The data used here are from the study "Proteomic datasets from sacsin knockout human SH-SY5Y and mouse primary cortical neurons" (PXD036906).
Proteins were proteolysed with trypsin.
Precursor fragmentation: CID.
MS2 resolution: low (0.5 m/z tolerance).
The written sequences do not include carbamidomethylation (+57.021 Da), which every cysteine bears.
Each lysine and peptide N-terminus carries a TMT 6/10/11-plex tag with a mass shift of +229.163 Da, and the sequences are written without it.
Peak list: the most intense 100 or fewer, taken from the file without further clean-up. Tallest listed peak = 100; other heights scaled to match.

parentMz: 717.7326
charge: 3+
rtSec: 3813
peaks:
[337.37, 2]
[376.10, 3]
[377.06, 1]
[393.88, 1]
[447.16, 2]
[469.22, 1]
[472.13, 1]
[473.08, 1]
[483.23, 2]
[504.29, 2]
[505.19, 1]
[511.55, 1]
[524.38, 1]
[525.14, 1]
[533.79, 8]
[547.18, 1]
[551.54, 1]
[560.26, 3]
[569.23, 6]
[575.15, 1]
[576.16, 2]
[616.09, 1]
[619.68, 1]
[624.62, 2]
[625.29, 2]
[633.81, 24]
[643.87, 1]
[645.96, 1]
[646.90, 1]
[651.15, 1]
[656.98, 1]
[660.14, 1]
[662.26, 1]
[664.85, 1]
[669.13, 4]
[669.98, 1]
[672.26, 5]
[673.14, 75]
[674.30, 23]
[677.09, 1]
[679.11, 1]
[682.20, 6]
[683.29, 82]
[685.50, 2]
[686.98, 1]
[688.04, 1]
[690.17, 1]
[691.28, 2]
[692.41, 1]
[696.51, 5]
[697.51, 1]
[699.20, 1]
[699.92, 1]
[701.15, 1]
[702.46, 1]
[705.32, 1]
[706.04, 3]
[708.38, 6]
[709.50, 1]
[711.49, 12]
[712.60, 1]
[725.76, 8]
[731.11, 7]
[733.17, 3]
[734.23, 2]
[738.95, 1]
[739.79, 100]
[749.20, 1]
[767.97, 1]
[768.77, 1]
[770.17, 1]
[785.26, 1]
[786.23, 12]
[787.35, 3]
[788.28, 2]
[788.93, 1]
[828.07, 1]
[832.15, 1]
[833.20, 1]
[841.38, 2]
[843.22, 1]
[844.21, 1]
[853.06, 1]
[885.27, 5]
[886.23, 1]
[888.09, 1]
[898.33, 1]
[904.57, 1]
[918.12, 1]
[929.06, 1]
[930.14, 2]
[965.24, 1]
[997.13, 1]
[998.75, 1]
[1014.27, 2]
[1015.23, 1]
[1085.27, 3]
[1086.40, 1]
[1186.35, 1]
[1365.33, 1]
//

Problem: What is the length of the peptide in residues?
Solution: Number of residues: 16.

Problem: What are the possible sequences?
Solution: IEANGNHTAEVIPEAK
Posterior probability: 99%

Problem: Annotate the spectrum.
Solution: y1 (376.10), b7(2+) (483.23), b8(2+) (533.79), b9(2+) (569.23), y3 (576.16), b10(2+) (633.81), y4 (673.14), y4+i (674.30), b11(2+) (683.29), prec-H2O(3+) (711.49), b12(2+) (739.79), y5 (786.23), y5+i (787.35), y6 (885.27), y6+i (886.23), y7 (1014.27), y7+i (1015.23), y8 (1085.27), y8+i (1086.40)